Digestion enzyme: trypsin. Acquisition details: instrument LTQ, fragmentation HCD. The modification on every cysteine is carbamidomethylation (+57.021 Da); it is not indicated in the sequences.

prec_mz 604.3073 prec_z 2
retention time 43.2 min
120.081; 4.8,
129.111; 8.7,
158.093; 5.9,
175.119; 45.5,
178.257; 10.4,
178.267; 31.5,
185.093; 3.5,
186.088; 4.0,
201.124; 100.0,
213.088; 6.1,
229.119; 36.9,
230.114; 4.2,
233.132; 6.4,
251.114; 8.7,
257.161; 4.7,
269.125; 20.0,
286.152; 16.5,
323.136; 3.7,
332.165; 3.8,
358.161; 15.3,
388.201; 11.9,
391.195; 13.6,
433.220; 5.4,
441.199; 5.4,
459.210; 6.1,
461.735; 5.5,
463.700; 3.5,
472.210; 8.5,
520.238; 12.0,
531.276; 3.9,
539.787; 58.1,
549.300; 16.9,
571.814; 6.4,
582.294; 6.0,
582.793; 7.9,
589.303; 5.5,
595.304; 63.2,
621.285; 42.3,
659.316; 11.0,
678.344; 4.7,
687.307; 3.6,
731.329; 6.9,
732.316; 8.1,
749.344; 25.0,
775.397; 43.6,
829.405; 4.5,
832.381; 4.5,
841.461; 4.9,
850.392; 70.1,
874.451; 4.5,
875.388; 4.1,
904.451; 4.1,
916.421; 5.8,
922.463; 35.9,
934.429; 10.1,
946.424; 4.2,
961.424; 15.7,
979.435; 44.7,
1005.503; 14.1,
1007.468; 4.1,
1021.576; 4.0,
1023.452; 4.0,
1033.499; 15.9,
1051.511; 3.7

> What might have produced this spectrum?
ERFPETSSVR, probability 0.99

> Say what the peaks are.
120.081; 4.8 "immonium F",
129.111; 8.7 "unassigned",
158.093; 5.9 "y1-NH3",
175.119; 45.5 "y1",
178.257; 10.4 "unassigned",
178.267; 31.5 "unassigned",
185.093; 3.5 "unassigned",
186.088; 4.0 "unassigned",
201.124; 100.0 "unassigned",
213.088; 6.1 "unassigned",
229.119; 36.9 "unassigned",
230.114; 4.2 "unassigned",
233.132; 6.4 "unassigned",
251.114; 8.7 "unassigned",
257.161; 4.7 "y2-NH3",
269.125; 20.0 "b2-NH3",
286.152; 16.5 "b2",
323.136; 3.7 "unassigned",
332.165; 3.8 "unassigned",
358.161; 15.3 "unassigned",
388.201; 11.9 "y7++",
391.195; 13.6 "unassigned",
433.220; 5.4 "b3",
441.199; 5.4 "unassigned",
459.210; 6.1 "unassigned",
461.735; 5.5 "y8++",
463.700; 3.5 "unassigned",
472.210; 8.5 "unassigned",
520.238; 12.0 "unassigned",
531.276; 3.9 "y9-NH3++",
539.787; 58.1 "y9++",
549.300; 16.9 "y5",
571.814; 6.4 "unassigned",
582.294; 6.0 "unassigned",
582.793; 7.9 "unassigned",
589.303; 5.5 "unassigned",
595.304; 63.2 "precursor-H2O++",
621.285; 42.3 "unassigned",
659.316; 11.0 "b5",
678.344; 4.7 "y6",
687.307; 3.6 "unassigned",
731.329; 6.9 "unassigned",
732.316; 8.1 "unassigned",
749.344; 25.0 "unassigned",
775.397; 43.6 "y7",
829.405; 4.5 "unassigned",
832.381; 4.5 "unassigned",
841.461; 4.9 "unassigned",
850.392; 70.1 "unassigned",
874.451; 4.5 "unassigned",
875.388; 4.1 "unassigned",
904.451; 4.1 "y8-H2O",
916.421; 5.8 "b8-H2O",
922.463; 35.9 "y8",
934.429; 10.1 "b8",
946.424; 4.2 "unassigned",
961.424; 15.7 "unassigned",
979.435; 44.7 "unassigned",
1005.503; 14.1 "a9",
1007.468; 4.1 "unassigned",
1021.576; 4.0 "unassigned",
1023.452; 4.0 "unassigned",
1033.499; 15.9 "b9",
1051.511; 3.7 "unassigned"
Likely co-fragmented peptide: DLETQTETDR, 2+, precursor 604.28. Ions: b2 229.119, b3 358.161, y3 391.195, b4 459.210, y4 520.238, y5 621.285, y6 749.344, y7 850.392, y8 979.435